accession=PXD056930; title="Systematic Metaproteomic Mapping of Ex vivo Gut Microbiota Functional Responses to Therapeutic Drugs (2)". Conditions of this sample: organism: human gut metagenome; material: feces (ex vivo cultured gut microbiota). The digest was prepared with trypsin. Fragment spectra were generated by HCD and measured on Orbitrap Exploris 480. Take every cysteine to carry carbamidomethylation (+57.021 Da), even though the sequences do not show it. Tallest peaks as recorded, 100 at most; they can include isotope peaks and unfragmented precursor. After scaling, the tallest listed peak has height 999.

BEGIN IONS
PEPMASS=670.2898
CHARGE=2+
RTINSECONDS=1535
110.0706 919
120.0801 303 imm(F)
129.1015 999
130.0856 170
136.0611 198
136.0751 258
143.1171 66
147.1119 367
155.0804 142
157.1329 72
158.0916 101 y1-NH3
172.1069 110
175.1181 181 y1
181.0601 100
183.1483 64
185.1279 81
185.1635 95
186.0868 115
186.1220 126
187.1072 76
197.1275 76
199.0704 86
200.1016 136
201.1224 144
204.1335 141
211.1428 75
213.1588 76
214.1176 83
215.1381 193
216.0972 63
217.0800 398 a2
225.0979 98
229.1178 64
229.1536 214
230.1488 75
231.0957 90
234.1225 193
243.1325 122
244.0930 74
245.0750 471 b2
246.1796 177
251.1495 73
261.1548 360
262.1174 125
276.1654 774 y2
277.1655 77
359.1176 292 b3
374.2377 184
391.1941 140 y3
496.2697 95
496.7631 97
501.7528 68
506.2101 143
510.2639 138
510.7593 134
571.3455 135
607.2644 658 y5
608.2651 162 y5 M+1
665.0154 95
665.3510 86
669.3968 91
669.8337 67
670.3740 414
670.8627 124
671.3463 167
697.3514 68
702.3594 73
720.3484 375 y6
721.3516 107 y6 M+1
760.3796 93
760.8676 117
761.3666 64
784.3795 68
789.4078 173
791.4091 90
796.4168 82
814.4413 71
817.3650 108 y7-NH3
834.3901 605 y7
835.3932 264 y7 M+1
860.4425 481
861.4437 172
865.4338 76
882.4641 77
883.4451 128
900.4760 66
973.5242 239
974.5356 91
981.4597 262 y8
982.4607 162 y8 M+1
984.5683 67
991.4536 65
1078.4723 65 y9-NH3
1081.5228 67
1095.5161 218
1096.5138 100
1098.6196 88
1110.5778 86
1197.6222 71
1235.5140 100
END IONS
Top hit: DENFNITDDTR
Posterior probability: 0.99
Monoisotopic mass: 1338.5688 Da; Precursor error: -2.8 ppm; Share of listed intensity explained: 31%; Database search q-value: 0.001; Precursor neutral mass: 1338.565 Da; Stretches of unproven order: D1-E2, T7-D8